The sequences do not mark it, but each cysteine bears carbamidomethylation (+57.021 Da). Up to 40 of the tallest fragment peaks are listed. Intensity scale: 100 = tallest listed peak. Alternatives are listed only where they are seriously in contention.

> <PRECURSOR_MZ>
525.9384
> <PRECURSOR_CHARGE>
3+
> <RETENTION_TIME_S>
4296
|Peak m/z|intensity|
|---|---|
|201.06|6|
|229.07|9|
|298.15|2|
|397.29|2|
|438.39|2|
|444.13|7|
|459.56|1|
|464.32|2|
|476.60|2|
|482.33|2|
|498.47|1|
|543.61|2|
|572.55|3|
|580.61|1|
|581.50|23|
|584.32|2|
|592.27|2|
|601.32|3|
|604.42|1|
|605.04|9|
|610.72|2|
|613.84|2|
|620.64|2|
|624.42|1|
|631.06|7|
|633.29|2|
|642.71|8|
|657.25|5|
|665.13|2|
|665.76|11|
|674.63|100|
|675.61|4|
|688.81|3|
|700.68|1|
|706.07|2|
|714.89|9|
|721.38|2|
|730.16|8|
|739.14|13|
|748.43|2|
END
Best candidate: VESVTQALFHTSKE
Match probability: 99%
Molecular formula: C69H110N18O24
Theoretical neutral mass: 1574.7940 Da
Precursor error: -0.4 ppm
Bonds covered: 7 of 13
Precursor neutral mass: 1574.793 Da
Order taken from the database: T5-L8, H10-K13
Ions assigned:
201.06: a2
229.07: b2
581.50: y10++
601.32: y5
631.06: y11++
665.76: y12-H2O++ or y12-NH3++
674.63: y12++
714.89: b13++
739.14: y13++
748.43: y6

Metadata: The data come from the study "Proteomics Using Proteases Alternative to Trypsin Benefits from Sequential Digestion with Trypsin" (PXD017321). The sample under study is from Schizosaccharomyces pombe OY26. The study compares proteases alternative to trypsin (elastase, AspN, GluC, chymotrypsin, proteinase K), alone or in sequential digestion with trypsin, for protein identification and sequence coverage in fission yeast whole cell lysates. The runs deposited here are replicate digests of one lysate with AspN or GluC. The sample: strain: oy26; material: whole cell lysate; extract: in-gel digest with GluC. The digestion used Glu-C. Instrument = LTQ Orbitrap Elite; fragmentation = CID. Low-resolution MS/MS; allow 0.5 m/z on fragment masses.